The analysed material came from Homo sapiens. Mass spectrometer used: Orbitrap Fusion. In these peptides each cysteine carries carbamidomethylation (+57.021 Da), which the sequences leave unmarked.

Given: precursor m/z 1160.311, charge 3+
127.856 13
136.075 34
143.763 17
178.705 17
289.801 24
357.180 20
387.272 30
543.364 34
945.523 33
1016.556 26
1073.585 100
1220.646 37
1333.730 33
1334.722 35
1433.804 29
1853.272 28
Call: no reliable match
Measured neutral mass: 3477.911 Da